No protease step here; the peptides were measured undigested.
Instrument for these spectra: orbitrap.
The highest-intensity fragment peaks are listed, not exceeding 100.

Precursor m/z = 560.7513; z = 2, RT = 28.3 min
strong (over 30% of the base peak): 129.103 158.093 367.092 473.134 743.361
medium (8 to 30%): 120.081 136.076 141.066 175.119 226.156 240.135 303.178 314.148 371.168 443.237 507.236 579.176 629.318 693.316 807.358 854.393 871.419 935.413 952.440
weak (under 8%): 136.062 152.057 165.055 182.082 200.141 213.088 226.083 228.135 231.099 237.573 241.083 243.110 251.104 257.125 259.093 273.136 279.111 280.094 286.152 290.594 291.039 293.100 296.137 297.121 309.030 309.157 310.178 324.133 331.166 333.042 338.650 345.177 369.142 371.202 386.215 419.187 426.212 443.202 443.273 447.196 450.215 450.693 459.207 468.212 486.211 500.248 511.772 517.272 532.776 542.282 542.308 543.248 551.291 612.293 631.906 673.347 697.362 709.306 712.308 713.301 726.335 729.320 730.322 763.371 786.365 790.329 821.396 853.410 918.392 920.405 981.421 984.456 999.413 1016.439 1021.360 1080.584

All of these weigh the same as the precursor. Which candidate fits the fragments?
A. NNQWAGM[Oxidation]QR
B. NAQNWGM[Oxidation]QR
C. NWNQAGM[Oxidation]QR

B
Tally of matched b and y ions: 4 for A, 9 for B and 4 for C.

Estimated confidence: 0.99
Labelled peaks:
ion	m/z
y1 +R	175.119
y2 +Q	303.178
y3 +M[Oxidation]	450.215
y4 +G	507.236
y5 +W	693.316
y6 +N	807.358
y7 +Q	935.413
y7++	468.212
b3 +NAQ	314.148
y3-CH4SO	386.215
y4-CH4SO	443.237
y5-CH4SO	629.318
y5-NH3++	338.650
y6-CH4SO	743.361
y6-NH3	790.329
y7-CH4SO	871.419
y7-NH3	918.392
b3-H2O	296.137
b3-NH3	297.121
a2	158.093
a3	286.152